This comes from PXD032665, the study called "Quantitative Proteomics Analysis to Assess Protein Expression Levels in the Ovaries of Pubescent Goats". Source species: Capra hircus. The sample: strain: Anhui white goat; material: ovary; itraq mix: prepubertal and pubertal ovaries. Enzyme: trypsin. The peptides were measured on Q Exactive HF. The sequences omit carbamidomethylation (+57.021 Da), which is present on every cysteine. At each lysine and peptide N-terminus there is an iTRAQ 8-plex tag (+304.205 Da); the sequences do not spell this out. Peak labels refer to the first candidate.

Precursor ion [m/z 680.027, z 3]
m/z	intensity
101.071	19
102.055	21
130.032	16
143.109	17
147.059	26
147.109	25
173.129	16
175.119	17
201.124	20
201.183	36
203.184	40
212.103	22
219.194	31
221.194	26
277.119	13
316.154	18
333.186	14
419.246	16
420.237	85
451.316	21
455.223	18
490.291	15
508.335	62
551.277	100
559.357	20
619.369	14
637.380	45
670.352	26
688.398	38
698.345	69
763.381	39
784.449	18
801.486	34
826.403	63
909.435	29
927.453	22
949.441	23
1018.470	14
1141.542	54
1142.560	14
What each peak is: 451.316 y1 +K; 508.335 y2 +G; 637.380 y3 +E; 784.449 y4 +F; 420.237 b1 +D; 551.277 b2 +M; 698.345 b3 +F; 826.403 b4 +Q; 927.453 b5 +T; 1141.542 b7 +VD; 619.369 y3-18; 909.435 b5-18; 670.352 a3; 173.129 internal-TV-28; 201.124 internal-TV; 277.119 internal-FE; 101.071 immonium Q; 102.055 immonium E
Top hit: DMFQTVDLFEGK
Estimated probability: 99%
Chemical formula: C78[13C]14H144N20[15N]2O27S; Calculated mass: 2037.0702 Da; Explained intensity: 57%; Backbone bonds with an ion: 10 of 11; Precursor neutral mass: 2037.059 Da; Termini: one end was not made by the enzyme; Order taken from the database: V6-D7